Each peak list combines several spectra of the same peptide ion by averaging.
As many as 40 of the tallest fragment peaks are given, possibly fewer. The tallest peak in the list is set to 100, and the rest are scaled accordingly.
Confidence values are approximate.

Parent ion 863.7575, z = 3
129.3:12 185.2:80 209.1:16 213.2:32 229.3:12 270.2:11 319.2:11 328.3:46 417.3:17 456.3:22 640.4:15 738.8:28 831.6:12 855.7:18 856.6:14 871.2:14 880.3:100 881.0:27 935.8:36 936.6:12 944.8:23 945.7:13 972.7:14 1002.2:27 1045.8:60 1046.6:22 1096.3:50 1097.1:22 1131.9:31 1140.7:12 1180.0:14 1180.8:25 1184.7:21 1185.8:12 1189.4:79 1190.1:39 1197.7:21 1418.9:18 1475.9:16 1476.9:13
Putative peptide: VLDATSDEPWGPHGSALSELAHATK
Certainty: high
Calculated mass: 2588.2507 Da
Explained intensity: 68%
Residues whose order the peaks leave open: V1-L2, P12-H13, G14-L17, S18-E19, L20-A21, A23-K25
What each peak is:
185.2,a2
213.2,b2
319.2,y3
328.3,b3
456.3,y4
640.4,y6
738.8,y15++
831.6,y16++
856.6,y8
871.2,y17-H2O++
880.3,y17++
944.8,y18++
1002.2,y19++
1045.8,y20++
1096.3,y21++
1131.9,y22++
1184.7,y12
1185.8,y12 isotope
1189.4,y23++
1418.9,y14
1475.9,y15
1476.9,y15 isotope

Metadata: Material from Zea mays was analysed. Fragmentation: HCD. Fragment m/z values are accurate only to about 0.5.